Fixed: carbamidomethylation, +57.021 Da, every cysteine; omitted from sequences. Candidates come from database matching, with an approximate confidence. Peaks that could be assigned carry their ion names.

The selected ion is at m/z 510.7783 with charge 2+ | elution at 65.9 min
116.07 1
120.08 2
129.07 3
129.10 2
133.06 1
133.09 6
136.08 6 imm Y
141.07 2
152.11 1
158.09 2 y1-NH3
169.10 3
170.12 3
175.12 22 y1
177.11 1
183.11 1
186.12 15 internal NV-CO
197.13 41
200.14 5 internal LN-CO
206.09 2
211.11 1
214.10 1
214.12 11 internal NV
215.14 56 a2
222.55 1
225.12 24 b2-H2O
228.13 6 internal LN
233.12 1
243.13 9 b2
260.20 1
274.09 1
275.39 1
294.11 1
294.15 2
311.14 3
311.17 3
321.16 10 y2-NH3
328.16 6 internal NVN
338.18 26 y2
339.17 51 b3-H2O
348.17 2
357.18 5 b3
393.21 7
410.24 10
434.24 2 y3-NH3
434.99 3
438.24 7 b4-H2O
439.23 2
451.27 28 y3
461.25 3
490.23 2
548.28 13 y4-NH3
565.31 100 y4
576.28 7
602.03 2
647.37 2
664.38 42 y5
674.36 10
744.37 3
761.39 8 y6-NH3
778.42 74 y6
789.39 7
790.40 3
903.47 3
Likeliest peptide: ELNVNIYR
Probability: 0.99
Modifications: none
Calculated monoisotopic mass: 1019.5400 Da
Precursor mass error: +2.0 ppm
Matched intensity: 78%
Bonds covered: 6 of 7
From protein: 5-hydroxytryptamine receptor 2C (HTR2C, P28335)
Precursor neutral mass: 1019.542 Da
Order not shown by the fragments: E1-L2

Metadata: Sample species: Homo sapiens. Proteolysis was carried out with trypsin. Fragmentation used: HCD.